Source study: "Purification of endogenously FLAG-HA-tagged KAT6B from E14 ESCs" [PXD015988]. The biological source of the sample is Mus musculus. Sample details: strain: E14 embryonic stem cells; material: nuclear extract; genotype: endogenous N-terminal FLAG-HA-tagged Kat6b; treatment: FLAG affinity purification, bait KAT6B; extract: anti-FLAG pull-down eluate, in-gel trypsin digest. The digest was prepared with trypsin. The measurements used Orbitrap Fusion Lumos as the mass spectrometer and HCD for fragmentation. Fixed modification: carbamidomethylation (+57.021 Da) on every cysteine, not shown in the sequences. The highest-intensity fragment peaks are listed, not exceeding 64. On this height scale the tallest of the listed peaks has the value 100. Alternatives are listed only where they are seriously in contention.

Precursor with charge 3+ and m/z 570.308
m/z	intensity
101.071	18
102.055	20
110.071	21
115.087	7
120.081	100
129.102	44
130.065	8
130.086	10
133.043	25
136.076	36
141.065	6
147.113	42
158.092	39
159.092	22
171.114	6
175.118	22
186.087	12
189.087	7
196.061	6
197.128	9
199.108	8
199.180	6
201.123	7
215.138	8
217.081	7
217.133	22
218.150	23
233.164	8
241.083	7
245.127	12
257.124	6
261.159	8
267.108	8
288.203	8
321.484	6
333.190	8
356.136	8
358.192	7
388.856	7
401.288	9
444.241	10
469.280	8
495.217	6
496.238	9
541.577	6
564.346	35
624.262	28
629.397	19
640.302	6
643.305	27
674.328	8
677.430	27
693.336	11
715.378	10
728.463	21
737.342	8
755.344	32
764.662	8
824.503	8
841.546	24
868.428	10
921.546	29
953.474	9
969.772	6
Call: SEKVPSCPFIYIIR, very high, 99%
Modified residues: only the fixed ones; Monoisotopic mass: 1707.9018 Da; Backbone bonds with an ion: 9 of 13; Protein: Nuclear pore complex protein Nup85 (Nup85, Q8R480); Location: 45-58; Neutral mass: 1707.902 Da
Marked peaks:
mz,ion
175.118,y1
288.203,y2
401.288,y3
564.346,y4
677.430,y5
824.503,y6
921.546,y7
217.081,b2
444.241,b4
158.092,y1-NH3
189.087,a2
102.055,immonium E
120.081,immonium F
133.043,immonium C(cam)
136.076,immonium Y
Probable second peptide in the scan: SHMLTNAILVQQIIK/3 at m/z 570.33, with y1 147.113, b3 356.136, y5 629.397, y6 728.463, b7 755.344, y7 841.546, b8 868.428